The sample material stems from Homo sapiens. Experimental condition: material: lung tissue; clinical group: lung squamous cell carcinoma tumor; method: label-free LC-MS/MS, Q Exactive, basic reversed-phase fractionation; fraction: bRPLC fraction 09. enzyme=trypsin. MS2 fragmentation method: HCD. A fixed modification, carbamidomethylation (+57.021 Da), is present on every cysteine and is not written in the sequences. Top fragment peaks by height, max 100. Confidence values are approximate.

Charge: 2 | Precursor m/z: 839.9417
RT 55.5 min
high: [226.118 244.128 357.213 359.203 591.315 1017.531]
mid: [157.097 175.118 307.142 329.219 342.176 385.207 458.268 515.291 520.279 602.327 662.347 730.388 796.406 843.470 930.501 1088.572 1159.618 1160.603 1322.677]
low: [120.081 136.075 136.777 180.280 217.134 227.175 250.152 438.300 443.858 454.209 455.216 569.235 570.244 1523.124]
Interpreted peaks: y1 at 175.118; y3 at 359.203; y4 at 458.268; y5 at 515.291; y6 at 602.327; y7 at 730.388; y8 at 843.470; y9 at 930.501; y10 at 1017.531; y11 at 1088.572; y12 at 1159.618; y13 at 1322.677; b2 at 244.128; b3 at 357.213; b4 at 520.279; b5 at 591.315; b6 at 662.347; y3-NH3 at 342.176; b2-H2O at 226.118; a3 at 329.219; internal GV at 157.097; internal LI at 227.175; immonium Y at 136.075
Candidate peptides:
  (+43.01)-SLIYAASSLQSGVPSR (confidence 0.99)
Formula: C72H119N21O25
Calculated mass: 1677.8686 Da
Error: +0.1 ppm
Explained intensity: 87%
Protein match: Immunoglobulin kappa variable 1D-16 (IGKV1D-16, P01601)